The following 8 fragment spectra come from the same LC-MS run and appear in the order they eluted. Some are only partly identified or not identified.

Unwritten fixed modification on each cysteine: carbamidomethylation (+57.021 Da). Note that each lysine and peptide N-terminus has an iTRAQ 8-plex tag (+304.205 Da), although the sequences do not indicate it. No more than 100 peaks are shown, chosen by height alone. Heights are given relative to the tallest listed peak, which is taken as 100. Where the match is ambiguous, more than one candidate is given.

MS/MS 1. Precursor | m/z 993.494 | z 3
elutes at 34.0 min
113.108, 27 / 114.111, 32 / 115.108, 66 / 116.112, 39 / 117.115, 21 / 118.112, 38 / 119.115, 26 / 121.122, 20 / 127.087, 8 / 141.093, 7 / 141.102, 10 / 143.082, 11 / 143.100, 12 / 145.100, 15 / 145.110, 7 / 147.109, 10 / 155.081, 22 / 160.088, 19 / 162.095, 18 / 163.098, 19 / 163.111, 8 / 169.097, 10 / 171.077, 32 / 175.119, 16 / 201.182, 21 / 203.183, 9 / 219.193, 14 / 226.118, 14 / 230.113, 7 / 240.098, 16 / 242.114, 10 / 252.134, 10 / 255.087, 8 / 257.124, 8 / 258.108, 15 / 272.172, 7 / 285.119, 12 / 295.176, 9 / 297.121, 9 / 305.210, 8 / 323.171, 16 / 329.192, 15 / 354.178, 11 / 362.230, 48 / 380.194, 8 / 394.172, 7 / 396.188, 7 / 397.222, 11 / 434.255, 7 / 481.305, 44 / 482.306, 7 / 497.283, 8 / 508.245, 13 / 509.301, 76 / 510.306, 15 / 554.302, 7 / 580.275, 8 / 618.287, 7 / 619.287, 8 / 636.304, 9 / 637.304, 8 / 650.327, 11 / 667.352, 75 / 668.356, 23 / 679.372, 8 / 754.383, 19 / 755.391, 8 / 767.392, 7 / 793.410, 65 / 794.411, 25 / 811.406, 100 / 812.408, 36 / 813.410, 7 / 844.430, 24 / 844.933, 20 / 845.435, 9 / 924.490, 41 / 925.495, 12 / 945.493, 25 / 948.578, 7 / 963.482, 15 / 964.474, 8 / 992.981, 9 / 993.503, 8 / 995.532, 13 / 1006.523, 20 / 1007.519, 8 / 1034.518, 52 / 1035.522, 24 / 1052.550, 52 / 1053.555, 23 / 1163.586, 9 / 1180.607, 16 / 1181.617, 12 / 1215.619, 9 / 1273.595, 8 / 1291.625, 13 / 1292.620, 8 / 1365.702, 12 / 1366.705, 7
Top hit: GFP(+15.99)GNP(+15.99)GAP(+15.99)GSPGPAGQQGAIGSP(+15.99)GPAGPR (moderate)
Matched peaks:
mz,ion
811.406,y9
509.301,b2
667.352,y7
115.108,reporter ion
793.410,b5
1052.550,y12
1034.518,b8
362.230,b1
481.305,a2
924.490,y10
116.112,reporter ion
118.112,reporter ion
812.408,y9+i
171.077,int P(+15.99)G
114.111,reporter ion
113.108,reporter ion
119.115,reporter ion
794.411,b5+i
844.430,y19^2
1035.522,b8+i
1053.555,y12+i
668.356,y7+i
155.081,int PG
117.115,reporter ion
121.122,reporter ion
844.933,y19^2+i
1006.523,a8
754.383,y8
323.171,int PGPA
175.119,y1
240.098,int P(+15.99)GS-H2O
1180.607,y13
510.306,b2+i
329.192,y3
963.482,b7
258.108,int P(+15.99)GS
226.118,int GPA
995.532,y11
1291.625,b11
285.119,int P(+15.99)GN
925.495,y10+i
1181.617,y13+i
650.327,y7-NH3
143.082,int P(+15.99)G-CO
354.178,int PAGQ
169.097,int PA
252.134,int PGP
141.102,int PA-CO
242.114,int P(+15.99)GA
845.435,y19^2+2i
1163.586,y13-NH3
257.124,int QQ
305.210,whole tag
755.391,y8+i
497.283,y5
127.087,int PG-CO
679.372,b4
1007.519,a8+i
1292.620,b11+i
380.194,int PGPAG
482.306,a2+i
272.172,y2
813.410,y9+2i
767.392,y17^2
554.302,y6
396.188,int P(+15.99)GPAG

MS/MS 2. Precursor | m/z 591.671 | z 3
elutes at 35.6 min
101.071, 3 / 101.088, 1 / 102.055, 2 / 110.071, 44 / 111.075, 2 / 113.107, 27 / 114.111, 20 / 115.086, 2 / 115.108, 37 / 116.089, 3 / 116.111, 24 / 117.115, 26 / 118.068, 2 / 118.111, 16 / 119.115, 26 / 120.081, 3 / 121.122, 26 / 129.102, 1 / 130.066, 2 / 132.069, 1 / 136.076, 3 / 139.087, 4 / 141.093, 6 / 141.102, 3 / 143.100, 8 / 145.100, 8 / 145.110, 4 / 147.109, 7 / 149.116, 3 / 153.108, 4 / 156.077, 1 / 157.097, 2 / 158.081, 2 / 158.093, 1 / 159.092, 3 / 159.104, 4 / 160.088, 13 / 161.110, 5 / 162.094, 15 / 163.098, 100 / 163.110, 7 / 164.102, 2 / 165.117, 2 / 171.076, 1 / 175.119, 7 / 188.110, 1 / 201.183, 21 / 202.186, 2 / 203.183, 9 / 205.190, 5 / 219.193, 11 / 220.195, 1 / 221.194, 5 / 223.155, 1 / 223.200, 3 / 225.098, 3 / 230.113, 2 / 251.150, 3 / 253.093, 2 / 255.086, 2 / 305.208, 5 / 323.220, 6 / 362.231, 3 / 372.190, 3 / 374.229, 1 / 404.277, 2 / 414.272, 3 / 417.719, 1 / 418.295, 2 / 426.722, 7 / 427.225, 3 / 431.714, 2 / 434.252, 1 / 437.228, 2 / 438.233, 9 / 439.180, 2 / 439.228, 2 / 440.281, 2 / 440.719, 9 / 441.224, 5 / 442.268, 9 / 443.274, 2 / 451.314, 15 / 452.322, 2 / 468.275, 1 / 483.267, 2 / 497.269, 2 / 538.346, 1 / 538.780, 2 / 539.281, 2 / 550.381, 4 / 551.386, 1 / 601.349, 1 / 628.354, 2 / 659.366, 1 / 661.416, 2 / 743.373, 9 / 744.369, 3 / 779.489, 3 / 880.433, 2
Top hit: HWDHLTQVK at M+1 (very high)
Share of listed intensity explained: 48%; Order not shown by the fragments: T6-Q7
Matched peaks:
mz,ion
110.071,immonium H
115.108,reporter ion
113.107,reporter ion
121.122,reporter ion
117.115,reporter ion
119.115,reporter ion
116.111,reporter ion
114.111,reporter ion
118.111,reporter ion
451.314,y1
440.719,b4^2
743.373,b3
442.268,b1
441.224,b4^2+i
550.381,y2
414.272,a1
779.489,y4
372.190,b3^2
159.092,immonium W
101.071,immonium Q
111.075,immonium H+i
880.433,b4
538.780,b6-H2O^2
628.354,b2
539.281,b6-H2O^2+i
443.274,b1+i
431.714,b4-H2O^2
661.416,y3-NH3
551.386,y2+i

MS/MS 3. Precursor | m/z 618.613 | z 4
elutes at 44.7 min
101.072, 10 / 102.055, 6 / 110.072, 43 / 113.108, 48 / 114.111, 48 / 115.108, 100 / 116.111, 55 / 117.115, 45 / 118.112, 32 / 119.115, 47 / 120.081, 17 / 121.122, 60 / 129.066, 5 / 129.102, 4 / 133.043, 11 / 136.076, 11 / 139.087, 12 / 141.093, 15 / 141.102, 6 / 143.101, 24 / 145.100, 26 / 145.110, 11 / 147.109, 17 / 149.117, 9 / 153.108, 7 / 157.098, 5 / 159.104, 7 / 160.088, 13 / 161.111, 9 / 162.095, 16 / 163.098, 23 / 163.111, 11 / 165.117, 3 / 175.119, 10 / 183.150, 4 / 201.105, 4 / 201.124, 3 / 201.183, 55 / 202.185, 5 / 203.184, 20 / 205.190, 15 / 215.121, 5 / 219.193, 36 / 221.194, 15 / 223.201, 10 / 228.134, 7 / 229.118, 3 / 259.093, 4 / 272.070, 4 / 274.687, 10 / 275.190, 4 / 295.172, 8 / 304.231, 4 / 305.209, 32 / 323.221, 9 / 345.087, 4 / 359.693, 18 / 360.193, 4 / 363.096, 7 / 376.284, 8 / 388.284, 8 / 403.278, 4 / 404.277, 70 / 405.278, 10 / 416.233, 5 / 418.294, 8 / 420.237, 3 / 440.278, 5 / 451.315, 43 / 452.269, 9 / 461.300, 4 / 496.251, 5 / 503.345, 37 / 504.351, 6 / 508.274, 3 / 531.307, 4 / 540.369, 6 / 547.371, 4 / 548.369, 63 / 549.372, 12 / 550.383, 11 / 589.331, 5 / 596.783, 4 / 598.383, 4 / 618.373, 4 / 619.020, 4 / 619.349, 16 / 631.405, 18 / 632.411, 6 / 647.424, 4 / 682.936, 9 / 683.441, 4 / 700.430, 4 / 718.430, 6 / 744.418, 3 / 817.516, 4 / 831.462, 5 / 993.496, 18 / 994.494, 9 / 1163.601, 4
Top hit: VVQCSDLGLDKVPK at M+1 (very high)
Share of listed intensity explained: 55%; Order not shown by the fragments: C4-D6, L9-D10
Matched peaks:
mz,ion
115.108,reporter ion
404.277,b1
548.369,y2
121.122,reporter ion
116.111,reporter ion
114.111,reporter ion
113.108,reporter ion
119.115,reporter ion
117.115,reporter ion
451.315,y1
503.345,b2
118.112,reporter ion
305.209,whole tag
993.496,b6
631.405,b3
549.372,y2+i
133.043,immonium C(cam)
101.072,immonium Q
274.687,y2^2
405.278,b1+i
682.936,y7^2
994.494,b6+i
376.284,a1
363.096,int CSD
540.369,y4^2
504.351,b2+i
632.411,b3+i
647.424,y3
683.441,y7^2+i
345.087,int CSD-H2O
275.190,y2^2+i
1163.601,b8

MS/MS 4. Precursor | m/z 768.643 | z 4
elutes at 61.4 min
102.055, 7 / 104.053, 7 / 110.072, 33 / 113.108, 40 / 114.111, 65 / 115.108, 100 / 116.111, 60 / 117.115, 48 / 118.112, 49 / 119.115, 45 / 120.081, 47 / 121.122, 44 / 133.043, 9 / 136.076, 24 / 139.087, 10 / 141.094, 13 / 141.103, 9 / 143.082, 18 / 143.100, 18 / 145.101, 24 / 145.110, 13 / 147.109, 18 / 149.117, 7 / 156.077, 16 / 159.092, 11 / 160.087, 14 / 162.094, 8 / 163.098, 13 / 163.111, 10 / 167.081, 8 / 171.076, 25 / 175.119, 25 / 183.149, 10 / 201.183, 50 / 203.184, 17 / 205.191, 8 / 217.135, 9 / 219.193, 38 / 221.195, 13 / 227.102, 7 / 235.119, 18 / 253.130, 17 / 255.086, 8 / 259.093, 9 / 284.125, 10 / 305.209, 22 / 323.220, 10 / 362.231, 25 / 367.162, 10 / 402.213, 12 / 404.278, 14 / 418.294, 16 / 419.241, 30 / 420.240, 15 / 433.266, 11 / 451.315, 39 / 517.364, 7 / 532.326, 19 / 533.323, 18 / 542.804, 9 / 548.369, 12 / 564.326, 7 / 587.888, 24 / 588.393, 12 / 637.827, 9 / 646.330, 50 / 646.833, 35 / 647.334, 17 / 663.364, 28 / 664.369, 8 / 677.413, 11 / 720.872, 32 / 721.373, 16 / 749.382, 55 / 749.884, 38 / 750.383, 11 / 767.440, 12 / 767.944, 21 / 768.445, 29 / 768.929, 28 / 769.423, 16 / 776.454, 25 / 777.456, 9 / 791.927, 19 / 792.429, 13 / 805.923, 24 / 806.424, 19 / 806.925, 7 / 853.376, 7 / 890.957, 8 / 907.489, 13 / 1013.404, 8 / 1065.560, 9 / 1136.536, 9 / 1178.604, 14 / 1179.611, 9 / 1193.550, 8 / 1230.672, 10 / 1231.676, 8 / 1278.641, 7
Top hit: GP(+15.99)P(+15.99)GRP(+15.99)GLP(+15.99)GADGLP(+15.99)GP(+15.99)P(+15.99)GTMLMLPFR (low)
Matched peaks:
mz,ion
115.108,reporter ion
114.111,reporter ion
116.111,reporter ion
749.382,b13^2
646.330,y11^2
118.112,reporter ion
117.115,reporter ion
119.115,reporter ion
121.122,reporter ion
113.108,reporter ion
749.884,b13^2+i
646.833,y11^2+i
720.872,b12^2
419.241,y3
663.364,y5
362.231,b1
776.454,y6
175.119,y1
805.923,b14^2
532.326,y4
806.424,b14^2+i
647.334,y11^2+2i
721.373,b12^2+i
1178.604,y10
907.489,y7
402.213,y3-NH3
750.383,b13^2+2i
284.125,int P(+15.99)P(+15.99)G
542.804,b8^2
777.456,y6+i
1065.560,y9
1179.611,y10+i
664.369,y5+i
890.957,b16^2
104.053,immonium M
806.925,b14^2+2i

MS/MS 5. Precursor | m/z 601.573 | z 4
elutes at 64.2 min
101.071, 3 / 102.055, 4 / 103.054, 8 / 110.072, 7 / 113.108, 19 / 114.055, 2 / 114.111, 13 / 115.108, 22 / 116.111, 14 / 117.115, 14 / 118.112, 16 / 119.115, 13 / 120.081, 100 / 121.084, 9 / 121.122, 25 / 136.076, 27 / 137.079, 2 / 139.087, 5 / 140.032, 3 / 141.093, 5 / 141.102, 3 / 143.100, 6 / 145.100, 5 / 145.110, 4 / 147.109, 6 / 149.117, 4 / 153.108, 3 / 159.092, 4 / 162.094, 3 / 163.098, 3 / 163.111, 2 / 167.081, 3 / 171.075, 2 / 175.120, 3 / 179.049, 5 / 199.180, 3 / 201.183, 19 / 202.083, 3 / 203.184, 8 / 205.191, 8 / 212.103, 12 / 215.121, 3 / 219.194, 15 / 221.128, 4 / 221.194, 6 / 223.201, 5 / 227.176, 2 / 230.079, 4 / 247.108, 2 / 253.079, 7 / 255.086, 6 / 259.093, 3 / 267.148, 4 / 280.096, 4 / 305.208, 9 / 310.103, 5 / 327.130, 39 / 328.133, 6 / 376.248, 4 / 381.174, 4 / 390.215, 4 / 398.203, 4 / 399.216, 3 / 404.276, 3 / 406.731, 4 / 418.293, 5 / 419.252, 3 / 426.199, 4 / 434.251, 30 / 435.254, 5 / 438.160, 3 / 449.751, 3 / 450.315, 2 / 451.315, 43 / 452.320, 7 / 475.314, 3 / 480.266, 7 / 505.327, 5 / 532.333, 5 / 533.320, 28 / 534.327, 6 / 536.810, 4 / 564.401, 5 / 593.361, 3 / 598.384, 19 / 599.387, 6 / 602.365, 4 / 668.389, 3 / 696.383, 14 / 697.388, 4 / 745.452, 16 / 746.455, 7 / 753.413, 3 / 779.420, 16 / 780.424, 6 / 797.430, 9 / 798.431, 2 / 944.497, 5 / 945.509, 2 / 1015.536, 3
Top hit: EVYTFASEPNDVFFK at M+2 (high)
Share of listed intensity explained: 54%; Order not shown by the fragments: S7-V12
Matched peaks:
mz,ion
451.315,y1
327.130,int PND
434.251,b1
533.320,b2
136.076,immonium Y
121.122,reporter ion
115.108,reporter ion
113.108,reporter ion
598.384,y2
745.452,y3
118.112,reporter ion
779.420,b4-H2O
116.111,reporter ion
696.383,b3
117.115,reporter ion
119.115,reporter ion
114.111,reporter ion
305.208,whole tag
797.430,b4
452.320,y1+i
746.455,y3+i
534.327,b2+i
328.133,int PND+i
599.387,y2+i
780.424,b4-H2O+i
435.254,b1+i
505.327,a2
944.497,b5
697.388,b3+i
102.055,immonium E
426.199,int PNDV
668.389,a3
1015.536,b6
137.079,immonium Y+i
798.431,b4+i
945.509,b5+i

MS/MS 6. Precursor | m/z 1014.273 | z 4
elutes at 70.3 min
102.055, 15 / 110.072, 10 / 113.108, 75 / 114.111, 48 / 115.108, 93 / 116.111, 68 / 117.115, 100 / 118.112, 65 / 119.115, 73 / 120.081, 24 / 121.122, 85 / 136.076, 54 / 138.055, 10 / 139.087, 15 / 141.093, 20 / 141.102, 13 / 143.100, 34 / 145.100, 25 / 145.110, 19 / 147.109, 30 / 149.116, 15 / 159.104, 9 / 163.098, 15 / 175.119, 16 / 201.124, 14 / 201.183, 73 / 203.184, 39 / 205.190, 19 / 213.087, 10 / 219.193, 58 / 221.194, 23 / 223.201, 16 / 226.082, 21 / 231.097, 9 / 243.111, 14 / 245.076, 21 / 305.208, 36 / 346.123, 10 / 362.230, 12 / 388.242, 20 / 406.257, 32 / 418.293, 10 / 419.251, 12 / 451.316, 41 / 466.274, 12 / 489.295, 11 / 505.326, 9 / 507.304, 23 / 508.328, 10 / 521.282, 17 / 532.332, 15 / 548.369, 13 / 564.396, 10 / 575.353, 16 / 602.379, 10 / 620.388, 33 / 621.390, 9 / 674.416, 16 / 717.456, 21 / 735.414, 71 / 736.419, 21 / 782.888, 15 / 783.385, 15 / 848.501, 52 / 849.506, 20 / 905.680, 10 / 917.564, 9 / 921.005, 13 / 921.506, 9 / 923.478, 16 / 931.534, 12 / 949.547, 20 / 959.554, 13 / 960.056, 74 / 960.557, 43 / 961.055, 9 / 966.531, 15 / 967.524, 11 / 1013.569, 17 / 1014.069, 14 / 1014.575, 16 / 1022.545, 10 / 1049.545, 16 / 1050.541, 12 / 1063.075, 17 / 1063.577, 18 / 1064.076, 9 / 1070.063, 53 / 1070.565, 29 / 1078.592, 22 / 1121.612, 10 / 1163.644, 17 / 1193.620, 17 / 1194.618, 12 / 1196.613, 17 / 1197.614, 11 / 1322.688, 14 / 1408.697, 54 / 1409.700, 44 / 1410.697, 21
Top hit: TTIDLTEDENQYSIGNLKPDTEYEVSLISR at M+2 (high)
Share of listed intensity explained: 54%; Order not shown by the fragments: E9-I14, G15-L17, P19-D20, T21-E22, Y23-E24, S26-S29
Matched peaks:
mz,ion
117.115,reporter ion
115.108,reporter ion
121.122,reporter ion
113.108,reporter ion
119.115,reporter ion
735.414,b4
116.111,reporter ion
118.112,reporter ion
1408.697,y12
136.076,immonium Y
848.501,b5
114.111,reporter ion
1409.700,y12+i
620.388,b3
406.257,b1
507.304,b2
1078.592,b7
736.419,b4+i
1410.697,y12+2i
717.456,int GNLK
949.547,b6
849.506,b5+i
1063.577,y16^2+i
1063.075,y16^2
1193.620,b8
1196.613,y10
575.353,y5
175.119,y1
674.416,y6
102.055,immonium E
966.531,y8
1322.688,b18^2
921.005,y13^2
1194.618,b8+i
931.534,b6-H2O
1197.614,y10+i
489.295,b2-H2O
346.123,int TED
602.379,b3-H2O
921.506,y13^2+i
1064.076,y16^2+2i
621.390,b3+i

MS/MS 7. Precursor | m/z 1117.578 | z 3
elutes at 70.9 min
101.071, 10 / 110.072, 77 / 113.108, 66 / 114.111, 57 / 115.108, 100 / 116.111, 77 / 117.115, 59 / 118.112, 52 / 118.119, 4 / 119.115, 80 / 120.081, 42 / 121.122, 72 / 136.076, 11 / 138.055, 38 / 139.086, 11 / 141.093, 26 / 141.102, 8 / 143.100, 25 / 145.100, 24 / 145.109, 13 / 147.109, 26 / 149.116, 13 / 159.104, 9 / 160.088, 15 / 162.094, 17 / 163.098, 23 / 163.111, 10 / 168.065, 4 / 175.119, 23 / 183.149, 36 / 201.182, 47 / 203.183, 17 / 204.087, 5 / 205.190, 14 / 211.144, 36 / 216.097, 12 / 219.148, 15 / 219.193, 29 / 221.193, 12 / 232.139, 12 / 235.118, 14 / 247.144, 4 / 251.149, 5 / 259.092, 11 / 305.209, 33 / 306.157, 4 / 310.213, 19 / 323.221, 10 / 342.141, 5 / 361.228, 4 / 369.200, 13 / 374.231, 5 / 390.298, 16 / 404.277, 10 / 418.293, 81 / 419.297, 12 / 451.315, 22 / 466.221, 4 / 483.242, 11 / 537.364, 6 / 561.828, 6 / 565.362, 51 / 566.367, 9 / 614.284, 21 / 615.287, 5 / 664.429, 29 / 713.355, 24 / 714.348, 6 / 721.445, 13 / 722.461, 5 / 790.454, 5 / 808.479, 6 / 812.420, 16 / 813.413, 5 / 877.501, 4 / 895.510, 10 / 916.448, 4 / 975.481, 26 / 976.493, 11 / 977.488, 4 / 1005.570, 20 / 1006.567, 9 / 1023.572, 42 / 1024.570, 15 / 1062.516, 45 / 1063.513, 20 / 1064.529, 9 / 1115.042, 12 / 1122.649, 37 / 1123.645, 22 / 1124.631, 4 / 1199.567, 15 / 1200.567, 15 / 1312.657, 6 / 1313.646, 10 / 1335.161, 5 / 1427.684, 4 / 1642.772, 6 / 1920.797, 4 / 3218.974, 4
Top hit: IFVGSSQVPIVFENTDLHSYVVMNHGR at M+1 (high); IFVGSSQVPIVFEN(+0.98)TDLHSYVVMNHGR (very low)
Share of listed intensity explained: 71%; Order not shown by the fragments: P9-E13, N14-T15
Matched peaks (first sequence):
mz,ion
115.108,reporter ion
418.293,b1
119.115,reporter ion
116.111,reporter ion
110.072,immonium H
121.122,reporter ion
113.108,reporter ion
117.115,reporter ion
114.111,reporter ion
118.112,reporter ion
565.362,b2
1062.516,y9
1023.572,b7
1122.649,b8
183.149,int PI-CO
211.144,int PI
305.209,whole tag
664.429,b3
975.481,y8
713.355,y6
175.119,y1
1123.645,b8+i
614.284,y5
1063.513,y9+i
1005.570,b7-H2O
310.213,int VPI
390.298,a1
812.420,y7
1024.570,b7+i
1200.567,y10+i
1199.567,y10
219.148,int FV-CO
369.200,y3
721.445,b4
419.297,b1+i
216.097,int SQ
232.139,y2
136.076,immonium Y
483.242,y4
101.071,immonium Q
895.510,b6
1006.567,b7-H2O+i
566.367,b2+i
1642.772,y14
808.479,b5
1312.657,y11
714.348,y12^2
537.364,a2
251.149,int LH
615.287,y5+i
1335.161,y24-NH3^2
877.501,b6-H2O
118.119,reporter ion
1427.684,y12
466.221,y4-NH3
247.144,int FV

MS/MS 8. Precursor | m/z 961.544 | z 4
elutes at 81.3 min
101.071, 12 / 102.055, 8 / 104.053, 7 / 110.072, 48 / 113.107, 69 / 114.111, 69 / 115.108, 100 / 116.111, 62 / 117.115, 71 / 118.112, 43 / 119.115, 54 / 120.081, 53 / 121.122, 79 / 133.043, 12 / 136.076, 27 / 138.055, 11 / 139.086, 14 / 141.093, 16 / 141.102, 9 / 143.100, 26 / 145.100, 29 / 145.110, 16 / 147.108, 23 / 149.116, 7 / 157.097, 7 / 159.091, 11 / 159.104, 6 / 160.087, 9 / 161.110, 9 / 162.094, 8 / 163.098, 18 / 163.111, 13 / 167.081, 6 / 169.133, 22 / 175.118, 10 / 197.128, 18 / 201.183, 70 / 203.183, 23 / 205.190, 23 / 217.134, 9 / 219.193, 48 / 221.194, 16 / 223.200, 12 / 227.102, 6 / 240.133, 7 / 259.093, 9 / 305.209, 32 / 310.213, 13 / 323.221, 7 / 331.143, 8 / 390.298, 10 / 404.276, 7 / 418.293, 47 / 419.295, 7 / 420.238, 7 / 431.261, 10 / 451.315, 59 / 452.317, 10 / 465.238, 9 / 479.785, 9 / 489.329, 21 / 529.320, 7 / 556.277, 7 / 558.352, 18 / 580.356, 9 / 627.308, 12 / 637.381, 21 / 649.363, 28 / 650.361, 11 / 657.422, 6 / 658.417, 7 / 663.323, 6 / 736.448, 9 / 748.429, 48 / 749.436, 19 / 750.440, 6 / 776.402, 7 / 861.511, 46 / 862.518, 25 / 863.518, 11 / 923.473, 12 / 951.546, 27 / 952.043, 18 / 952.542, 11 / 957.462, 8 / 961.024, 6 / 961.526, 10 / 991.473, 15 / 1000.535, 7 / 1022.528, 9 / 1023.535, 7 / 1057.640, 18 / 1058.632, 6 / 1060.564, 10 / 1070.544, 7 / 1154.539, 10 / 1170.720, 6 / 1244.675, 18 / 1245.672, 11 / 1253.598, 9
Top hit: IACVLPVLMDGIQSHPQKPFYTVGEK at M+3 (very high)
Share of listed intensity explained: 61%; Order not shown by the fragments: P6-V7, M9-H15, P16-K18, P19-T22
Matched peaks:
mz,ion
115.108,reporter ion
121.122,reporter ion
117.115,reporter ion
114.111,reporter ion
113.107,reporter ion
116.111,reporter ion
451.315,y1
119.115,reporter ion
748.429,b4
110.072,immonium H
418.293,b1
861.511,b5
118.112,reporter ion
305.209,whole tag
649.363,b3
951.546,y11^2
136.076,immonium Y
862.518,b5+i
489.329,b2
637.381,y3
749.436,b4+i
1057.640,b7
1244.675,y8
952.043,y11^2+i
310.213,int VLP
101.071,immonium Q
133.043,immonium C(cam)
863.518,b5+2i
952.542,y11^2+2i
1245.672,y8+i
650.361,b3+i
390.298,a1
452.317,y1+i
736.448,y4
580.356,y2
331.143,int ACV
102.055,immonium E
419.295,b1+i
658.417,int PQK
104.053,immonium M
556.277,int PVLMD
750.440,b4+2i
1170.720,b8

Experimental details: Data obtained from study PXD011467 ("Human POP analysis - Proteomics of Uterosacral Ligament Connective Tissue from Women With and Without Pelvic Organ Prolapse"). The biological source of the sample is Homo sapiens. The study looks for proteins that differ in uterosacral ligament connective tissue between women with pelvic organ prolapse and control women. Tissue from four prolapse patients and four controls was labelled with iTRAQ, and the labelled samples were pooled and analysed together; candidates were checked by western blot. Conditions of this sample: material: uterosacral ligament connective tissue. The digest was prepared with trypsin. The instrument in this experiment was Q Exactive.